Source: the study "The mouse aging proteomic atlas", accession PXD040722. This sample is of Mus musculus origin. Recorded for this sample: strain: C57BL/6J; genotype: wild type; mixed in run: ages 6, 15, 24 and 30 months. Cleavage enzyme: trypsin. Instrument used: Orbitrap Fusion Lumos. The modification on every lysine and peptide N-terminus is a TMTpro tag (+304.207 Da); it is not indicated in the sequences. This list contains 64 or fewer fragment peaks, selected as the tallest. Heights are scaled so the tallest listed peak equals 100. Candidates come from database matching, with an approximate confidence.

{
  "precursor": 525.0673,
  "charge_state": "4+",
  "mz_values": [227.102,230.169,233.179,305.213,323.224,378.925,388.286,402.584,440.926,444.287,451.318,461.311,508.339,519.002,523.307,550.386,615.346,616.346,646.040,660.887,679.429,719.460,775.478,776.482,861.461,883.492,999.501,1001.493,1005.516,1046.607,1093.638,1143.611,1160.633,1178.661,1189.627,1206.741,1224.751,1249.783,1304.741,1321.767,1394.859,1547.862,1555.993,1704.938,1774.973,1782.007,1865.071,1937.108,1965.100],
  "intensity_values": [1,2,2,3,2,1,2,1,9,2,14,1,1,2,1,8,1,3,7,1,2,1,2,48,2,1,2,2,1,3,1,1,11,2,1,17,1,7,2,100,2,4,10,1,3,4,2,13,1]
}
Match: RPTKDDPEVK, firm
Elemental formula: C74[13C]21H160N18[15N]6O27; Calculated mass: 2096.2411 Da; Mass error: -0.5 ppm; Share of listed intensity explained: 64%; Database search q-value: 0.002; Protein's organism: Mus musculus; Observed mass: 2096.240 Da
Fragment assignments: 227.10 (internal-PE), 305.21 (whole tag), 451.32 (y(1)), 461.31 (b(1)), 550.39 (y(2)), 679.43 (y(3)), 776.48 (y(4)), 861.46 (internal-PTKDD), 1206.74 (b(5)), 1304.74 (b(6)-NH3), 1321.77 (b(6)), 1547.86 (b(8))